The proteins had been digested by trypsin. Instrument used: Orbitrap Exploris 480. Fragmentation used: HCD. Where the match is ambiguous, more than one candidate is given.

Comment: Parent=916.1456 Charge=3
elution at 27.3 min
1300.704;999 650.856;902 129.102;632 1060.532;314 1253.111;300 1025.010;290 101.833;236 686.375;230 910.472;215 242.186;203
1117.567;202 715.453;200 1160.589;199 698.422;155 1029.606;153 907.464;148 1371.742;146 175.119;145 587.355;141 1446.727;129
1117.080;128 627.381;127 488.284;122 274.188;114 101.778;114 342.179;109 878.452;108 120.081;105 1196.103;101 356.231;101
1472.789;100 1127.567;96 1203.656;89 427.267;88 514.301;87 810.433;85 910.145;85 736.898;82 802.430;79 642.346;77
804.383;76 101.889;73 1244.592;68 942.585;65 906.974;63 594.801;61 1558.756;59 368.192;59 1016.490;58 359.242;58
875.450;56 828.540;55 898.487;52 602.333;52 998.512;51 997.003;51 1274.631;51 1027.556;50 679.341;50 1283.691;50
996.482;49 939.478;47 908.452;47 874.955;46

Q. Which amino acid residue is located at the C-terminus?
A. R (arginine).

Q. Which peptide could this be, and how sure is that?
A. LKNASLAGNEEFTAPC[+71.0371]SNIKVEIAR (confidence 90%)

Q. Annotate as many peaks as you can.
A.
immonium F: 120.081
y1+: 175.119
b2+: 242.186
b3+: 356.231
y3+: 359.242
b4+: 427.267
y4+: 488.284
b5+: 514.301
y5+: 587.355
y10++: 602.333
b6+: 627.381
y11-NH3++: 642.346
y11++: 650.856
b13-H2O++: 679.341
y12++: 686.375
b7+: 698.422
y6+: 715.453
y13++: 736.898
y14++: 810.433
y7+: 828.540
y15++: 874.955
y15++ iso1: 875.450
y24+++: 878.452
parent-H2O+++: 910.145
parent-NH3+++: 910.472
y16++: 939.478
y8+: 942.585
b19++: 1016.490
y18++: 1025.010
y9+: 1029.606
y19++: 1060.532
y20++: 1117.080
b11+: 1127.567
y21++: 1160.589
y22++: 1196.103
y10+: 1203.656
y23++: 1253.111
b12+: 1274.631
y11-NH3+: 1283.691
y11+: 1300.704
y12+: 1371.742
b14+: 1446.727
y13+: 1472.789